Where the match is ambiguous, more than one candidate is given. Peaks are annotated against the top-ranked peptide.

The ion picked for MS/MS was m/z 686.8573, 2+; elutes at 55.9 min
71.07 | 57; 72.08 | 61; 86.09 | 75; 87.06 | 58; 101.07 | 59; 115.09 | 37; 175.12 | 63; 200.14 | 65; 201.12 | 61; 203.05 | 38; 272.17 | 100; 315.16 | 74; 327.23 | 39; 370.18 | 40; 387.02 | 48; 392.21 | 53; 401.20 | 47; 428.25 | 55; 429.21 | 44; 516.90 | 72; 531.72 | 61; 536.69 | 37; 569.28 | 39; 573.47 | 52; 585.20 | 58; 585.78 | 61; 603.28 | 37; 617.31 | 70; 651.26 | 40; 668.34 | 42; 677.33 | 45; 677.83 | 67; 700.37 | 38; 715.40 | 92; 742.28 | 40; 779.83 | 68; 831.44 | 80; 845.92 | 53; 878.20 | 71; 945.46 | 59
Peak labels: [(175.12, "y1"), (715.40, "y6"), (945.46, "y8"), (201.12, "b2"), (315.16, "b3"), (428.25, "b4"), (86.09, "immonium L/I"), (87.06, "immonium N")]
Likeliest peptide: LSNLDDANEIIR
Match probability: 90%
Calculated monoisotopic mass: 1371.6994 Da
Error: +0.5 ppm
Intensity explained: 24%
Bonds covered: 5 of 11
Source protein: ABC transporter substrate-binding protein (oppA, I3R270)
Residues: 233-244
Species: Haloferax mediterranei

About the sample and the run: Derived from Haloferax mediterranei ATCC 33500. Conditions of this sample: strain: R-4 (ATCC 33500); material: membrane fraction (detergent micelles); genotype: wild type; treatment: anaerobic with 50 mM nitrate (denitrifying); time: 6 days anaerobic incubation; medium: 20% salt water with 0.5% yeast extract; extract: Triton X-100 solubilised membrane proteins; method: reversed-phase peptide LC, positive ESI QTOF, Auto MS/MS. Cleaved with trypsin. The fragmentation method was CID.